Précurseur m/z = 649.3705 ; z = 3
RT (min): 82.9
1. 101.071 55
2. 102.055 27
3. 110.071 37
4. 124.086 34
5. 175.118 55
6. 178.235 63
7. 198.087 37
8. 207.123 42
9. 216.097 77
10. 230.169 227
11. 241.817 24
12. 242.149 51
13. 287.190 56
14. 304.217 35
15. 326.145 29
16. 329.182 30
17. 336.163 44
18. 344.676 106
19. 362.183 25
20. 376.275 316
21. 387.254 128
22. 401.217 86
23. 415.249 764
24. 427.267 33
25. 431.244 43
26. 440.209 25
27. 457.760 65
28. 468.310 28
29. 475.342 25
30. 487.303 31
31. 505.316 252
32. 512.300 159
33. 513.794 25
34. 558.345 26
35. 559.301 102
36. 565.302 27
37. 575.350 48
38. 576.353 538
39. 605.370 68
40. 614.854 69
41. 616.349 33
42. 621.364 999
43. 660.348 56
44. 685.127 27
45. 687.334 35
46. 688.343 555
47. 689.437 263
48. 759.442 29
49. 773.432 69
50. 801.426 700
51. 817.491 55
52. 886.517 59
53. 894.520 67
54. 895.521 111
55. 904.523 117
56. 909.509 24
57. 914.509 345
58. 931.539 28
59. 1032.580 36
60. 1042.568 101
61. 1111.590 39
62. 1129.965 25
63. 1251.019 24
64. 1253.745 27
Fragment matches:
y1: 376.28
y2: 505.32
y3: 576.35
y4: 689.44
y5: 817.49
y6: 904.52
y7: 1032.58
b2: 431.24
b3: 559.30
b4: 688.34
b5: 801.43
b6: 914.51
b7: 1042.57
y2-H2O: 487.30
y3-H2O: 558.35
y6-H2O: 886.52
y9-NH3++: 621.36
b8-H2O: 1111.59
a4: 660.35
a5: 773.43
int(QS-H2O): 198.09
int(QS): 216.10
int(LQ): 242.15
int(LQS): 329.18
immonium Q: 101.07
immonium E: 102.06
whole tag: 230.17
Call: [TMT6plex]-SNQELLQSQLAEK[TMT6plex]
Match probability: 99%
PTMs: a TMT 6/10/11-plex tag on the N-terminus and a TMT 6/10/11-plex tag on K13 | Molecular formula: C78[13C]8H146N20[15N]2O28 | Share of listed intensity explained: 67% | Backbone bonds with an ion: 11 of 12 | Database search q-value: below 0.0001 | Protein match: General vesicular transport factor p115 (USO1, A0ABI7X9N0) | Protein's organism: Felis catus | Observed mass: 1945.090 Da

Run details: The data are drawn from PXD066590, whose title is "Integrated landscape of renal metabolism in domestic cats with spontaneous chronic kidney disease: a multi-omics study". The sample comes from Felis catus. Experimental condition: material: kidney cortex. The digestion used trypsin. Data were collected on Orbitrap Fusion Lumos.